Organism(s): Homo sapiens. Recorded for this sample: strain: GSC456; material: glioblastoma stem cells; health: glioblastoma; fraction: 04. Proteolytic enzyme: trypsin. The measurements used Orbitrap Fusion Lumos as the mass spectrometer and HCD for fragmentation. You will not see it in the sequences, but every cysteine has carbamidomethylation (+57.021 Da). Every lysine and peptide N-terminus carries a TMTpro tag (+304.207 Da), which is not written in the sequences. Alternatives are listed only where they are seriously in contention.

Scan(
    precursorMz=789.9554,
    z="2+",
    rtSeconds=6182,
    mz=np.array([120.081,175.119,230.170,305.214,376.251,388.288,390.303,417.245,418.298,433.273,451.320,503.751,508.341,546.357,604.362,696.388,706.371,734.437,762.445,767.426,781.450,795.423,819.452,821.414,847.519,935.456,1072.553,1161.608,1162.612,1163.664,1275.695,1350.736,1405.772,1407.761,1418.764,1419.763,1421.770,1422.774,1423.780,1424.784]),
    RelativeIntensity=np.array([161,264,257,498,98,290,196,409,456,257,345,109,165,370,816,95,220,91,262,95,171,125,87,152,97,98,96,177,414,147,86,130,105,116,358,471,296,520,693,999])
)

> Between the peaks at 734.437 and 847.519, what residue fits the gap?
gap=113.082; residue=leucine or isoleucine (L/I); residue mass=113.084

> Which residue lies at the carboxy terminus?
R, that is, arginine.

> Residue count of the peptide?
It contains 12 residues.

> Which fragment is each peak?
305.214 → tag ion
418.298 → b1+
417.245 → y3+
546.357 → b3+
175.119 → y1+
390.303 → a1+
1161.608 → y11+
847.519 → b6+
734.437 → b5+

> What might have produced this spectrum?
1. IGASTLLSDIER (0.99)

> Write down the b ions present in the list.
b1, b3, b5 and b6.

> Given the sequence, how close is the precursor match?
theoretical_mz=789.9547; error=+0.8 ppm.